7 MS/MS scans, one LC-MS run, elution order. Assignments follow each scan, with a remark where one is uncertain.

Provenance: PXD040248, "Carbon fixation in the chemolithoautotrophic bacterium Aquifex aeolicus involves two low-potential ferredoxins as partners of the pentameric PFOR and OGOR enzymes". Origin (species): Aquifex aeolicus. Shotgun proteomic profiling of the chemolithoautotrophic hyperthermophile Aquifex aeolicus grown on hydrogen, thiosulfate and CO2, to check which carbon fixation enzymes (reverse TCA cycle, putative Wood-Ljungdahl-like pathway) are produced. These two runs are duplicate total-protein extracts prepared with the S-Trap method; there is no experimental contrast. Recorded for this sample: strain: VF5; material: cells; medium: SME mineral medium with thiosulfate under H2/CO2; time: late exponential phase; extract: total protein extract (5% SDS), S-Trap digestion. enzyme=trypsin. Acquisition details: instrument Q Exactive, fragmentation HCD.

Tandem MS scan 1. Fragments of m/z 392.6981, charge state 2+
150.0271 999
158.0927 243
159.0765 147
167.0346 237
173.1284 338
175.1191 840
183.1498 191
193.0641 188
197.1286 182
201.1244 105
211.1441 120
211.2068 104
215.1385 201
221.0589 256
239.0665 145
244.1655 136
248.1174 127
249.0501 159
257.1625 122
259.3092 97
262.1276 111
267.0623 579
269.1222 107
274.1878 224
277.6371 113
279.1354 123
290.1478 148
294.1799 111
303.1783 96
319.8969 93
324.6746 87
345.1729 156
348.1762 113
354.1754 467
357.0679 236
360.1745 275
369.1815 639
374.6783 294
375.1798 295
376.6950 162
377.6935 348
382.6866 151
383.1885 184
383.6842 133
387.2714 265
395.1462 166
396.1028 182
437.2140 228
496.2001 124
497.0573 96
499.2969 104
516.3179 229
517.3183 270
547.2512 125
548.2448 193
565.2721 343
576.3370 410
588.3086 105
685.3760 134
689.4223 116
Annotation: no ion series assigned
Best candidate: no reliable match

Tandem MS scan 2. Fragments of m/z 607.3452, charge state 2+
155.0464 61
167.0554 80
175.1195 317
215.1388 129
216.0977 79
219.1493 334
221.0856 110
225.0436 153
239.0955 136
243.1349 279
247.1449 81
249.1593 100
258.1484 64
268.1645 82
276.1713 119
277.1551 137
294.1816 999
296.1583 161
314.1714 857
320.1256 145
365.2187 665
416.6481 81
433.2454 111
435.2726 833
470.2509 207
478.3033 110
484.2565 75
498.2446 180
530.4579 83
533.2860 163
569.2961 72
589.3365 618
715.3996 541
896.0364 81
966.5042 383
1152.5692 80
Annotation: no ion series assigned
Best candidate: not identified

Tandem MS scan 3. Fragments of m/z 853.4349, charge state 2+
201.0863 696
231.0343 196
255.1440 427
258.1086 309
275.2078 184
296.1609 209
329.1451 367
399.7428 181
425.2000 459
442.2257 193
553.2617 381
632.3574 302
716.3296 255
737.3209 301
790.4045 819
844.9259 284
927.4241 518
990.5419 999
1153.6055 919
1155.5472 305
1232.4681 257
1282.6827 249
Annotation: no ion series assigned
Best candidate: unassigned

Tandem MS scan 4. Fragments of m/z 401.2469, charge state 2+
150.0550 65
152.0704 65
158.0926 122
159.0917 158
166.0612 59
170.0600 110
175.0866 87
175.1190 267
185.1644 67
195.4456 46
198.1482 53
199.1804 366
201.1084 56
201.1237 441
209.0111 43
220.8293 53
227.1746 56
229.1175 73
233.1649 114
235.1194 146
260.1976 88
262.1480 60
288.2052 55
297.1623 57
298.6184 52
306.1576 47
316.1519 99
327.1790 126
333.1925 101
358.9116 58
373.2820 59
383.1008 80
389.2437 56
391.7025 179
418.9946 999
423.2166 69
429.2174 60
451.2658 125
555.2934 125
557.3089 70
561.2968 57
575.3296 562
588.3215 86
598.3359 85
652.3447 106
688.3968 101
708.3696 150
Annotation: b2 201.1237, y2 260.1976, y3 373.2820, y6 688.3968
Best candidate: LSNNLIK - uncertain, 45%

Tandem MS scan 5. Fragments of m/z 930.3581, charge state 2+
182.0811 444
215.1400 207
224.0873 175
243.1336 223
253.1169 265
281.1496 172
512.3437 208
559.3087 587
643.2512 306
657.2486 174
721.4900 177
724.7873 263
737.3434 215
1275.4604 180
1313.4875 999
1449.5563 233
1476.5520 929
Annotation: no ion series assigned
Best candidate: unknown

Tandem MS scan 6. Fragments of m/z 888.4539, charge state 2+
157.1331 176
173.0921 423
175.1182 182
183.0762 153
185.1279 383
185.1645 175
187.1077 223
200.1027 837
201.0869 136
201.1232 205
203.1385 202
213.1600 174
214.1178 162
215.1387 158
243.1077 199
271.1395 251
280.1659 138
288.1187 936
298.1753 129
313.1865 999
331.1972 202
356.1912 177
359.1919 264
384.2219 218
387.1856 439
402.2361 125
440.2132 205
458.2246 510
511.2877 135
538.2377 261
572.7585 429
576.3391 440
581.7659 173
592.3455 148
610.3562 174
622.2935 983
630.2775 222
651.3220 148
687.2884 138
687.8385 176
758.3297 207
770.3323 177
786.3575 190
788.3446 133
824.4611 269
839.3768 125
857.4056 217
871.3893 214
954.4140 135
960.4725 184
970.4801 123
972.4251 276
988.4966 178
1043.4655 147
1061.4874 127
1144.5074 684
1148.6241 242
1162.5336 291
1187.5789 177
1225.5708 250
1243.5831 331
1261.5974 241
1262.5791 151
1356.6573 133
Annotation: no ion series assigned
Best candidate: unknown

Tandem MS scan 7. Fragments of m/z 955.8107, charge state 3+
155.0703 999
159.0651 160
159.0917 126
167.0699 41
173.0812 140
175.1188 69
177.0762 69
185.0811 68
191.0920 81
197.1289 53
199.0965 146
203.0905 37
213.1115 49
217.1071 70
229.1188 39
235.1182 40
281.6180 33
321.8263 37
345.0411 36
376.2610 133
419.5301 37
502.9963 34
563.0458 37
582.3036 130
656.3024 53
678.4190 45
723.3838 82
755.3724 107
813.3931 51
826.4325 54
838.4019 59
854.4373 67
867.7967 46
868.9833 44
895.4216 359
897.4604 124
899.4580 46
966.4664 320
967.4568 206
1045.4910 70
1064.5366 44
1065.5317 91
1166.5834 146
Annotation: no ion series assigned
Best candidate: unassigned